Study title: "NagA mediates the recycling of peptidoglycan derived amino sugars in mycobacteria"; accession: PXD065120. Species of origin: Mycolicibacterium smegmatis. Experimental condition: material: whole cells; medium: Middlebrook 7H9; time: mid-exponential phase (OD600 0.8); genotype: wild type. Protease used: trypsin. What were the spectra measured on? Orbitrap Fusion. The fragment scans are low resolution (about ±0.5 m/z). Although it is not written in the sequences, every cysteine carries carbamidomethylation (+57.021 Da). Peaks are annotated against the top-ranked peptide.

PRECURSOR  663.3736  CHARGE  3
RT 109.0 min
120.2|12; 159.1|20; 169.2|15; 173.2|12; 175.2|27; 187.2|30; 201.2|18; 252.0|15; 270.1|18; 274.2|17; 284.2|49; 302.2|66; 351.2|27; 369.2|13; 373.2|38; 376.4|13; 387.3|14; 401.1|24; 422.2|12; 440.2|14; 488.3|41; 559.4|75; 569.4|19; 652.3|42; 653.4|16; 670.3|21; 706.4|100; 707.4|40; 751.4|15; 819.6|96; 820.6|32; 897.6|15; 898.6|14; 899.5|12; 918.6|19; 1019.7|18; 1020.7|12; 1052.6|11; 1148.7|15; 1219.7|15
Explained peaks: 120.2 is immonium F; 159.1 is a2; 169.2 is b2-H2O; 175.2 is y1; 187.2 is b2; 201.2 is b4(2+); 274.2 is y2; 284.2 is b3-H2O; 302.2 is b3; 369.2 is y3-H2O; 373.2 is a4; 387.3 is y3; 401.1 is b4; 488.3 is y4; 559.4 is y5; 569.4 is b6; 652.3 is b7-H2O; 653.4 is b7-H2O M+1; 670.3 is b7; 706.4 is y6; 707.4 is y6 M+1; 819.6 is y7; 820.6 is y7 M+1; 918.6 is y8; 1019.7 is y9; 1020.7 is y9 M+1; 1052.6 is b11-H2O; 1148.7 is y10; 1219.7 is y11
Plausible peptides:
* VSDVPATVAETVLFATLVR - 0.99
Modified residues: none
Elemental formula: C90H150N22O28
Error: -0.0 ppm
Intensity explained: 85%
Bond coverage: 16 of 18
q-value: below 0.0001
Order not shown by the fragments: V1-S2, P5-A6